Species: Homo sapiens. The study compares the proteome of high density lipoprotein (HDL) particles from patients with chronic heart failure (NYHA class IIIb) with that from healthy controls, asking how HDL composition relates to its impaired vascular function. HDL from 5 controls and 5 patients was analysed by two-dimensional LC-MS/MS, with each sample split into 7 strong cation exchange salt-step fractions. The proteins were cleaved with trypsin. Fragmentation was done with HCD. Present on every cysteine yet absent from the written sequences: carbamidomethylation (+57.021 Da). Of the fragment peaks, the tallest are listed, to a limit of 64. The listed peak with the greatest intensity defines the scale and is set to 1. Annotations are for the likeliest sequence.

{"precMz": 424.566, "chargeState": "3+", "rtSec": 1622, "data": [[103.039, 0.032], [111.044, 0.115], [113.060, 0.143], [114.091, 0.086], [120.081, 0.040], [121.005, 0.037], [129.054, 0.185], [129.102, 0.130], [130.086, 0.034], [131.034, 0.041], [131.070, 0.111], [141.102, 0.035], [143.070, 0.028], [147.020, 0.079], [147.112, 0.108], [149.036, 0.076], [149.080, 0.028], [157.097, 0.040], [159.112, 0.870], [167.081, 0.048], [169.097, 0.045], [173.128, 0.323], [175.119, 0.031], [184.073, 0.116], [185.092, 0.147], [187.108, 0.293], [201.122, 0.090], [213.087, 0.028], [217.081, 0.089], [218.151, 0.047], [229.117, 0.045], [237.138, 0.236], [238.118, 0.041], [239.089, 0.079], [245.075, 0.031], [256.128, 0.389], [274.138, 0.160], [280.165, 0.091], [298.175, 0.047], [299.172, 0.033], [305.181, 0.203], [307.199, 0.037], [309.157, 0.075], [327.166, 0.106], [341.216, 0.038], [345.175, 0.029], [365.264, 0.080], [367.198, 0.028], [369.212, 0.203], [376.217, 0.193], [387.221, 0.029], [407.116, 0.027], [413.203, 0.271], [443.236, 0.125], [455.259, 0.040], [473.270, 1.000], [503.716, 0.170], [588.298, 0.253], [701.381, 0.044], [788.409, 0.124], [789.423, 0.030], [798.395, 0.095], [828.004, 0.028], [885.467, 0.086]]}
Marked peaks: y1 +K (147.112), y2 +A (218.151), y3 +S (305.181), y4 +A (376.217), y5 +P (473.270), y5++ (237.138), y6 +D (588.298), y7 +L (701.381), y8 +S (788.409), y9 +P (885.467), y9++ (443.236), b2 +SV (187.108), b3 +S (274.138), b4 +L (387.221), y1-H2O (129.102), y1-NH3 (130.086), y2-NH3 (201.122), y5-H2O (455.259), b2-H2O (169.097), b3-H2O (256.128), b4-H2O (369.212), a2 (159.112), internal PS-CO (157.097), internal PS-H2O (167.081), internal PS (185.092), internal DP (213.087), internal LD (229.117), internal SLP-H2O (280.165), internal SLP (298.175), internal PASA (327.166), internal PSLD (413.203)
Match: SVSLPSLDPASAK (confident, 99%)
Modified residues: none
Molecular formula: C55H94N14O20
From protein: Apolipoprotein B-100 (APOB, P04114)
Protein's organism: Homo sapiens
Observed mass: 1270.676 Da
Order taken from the database: S1-V2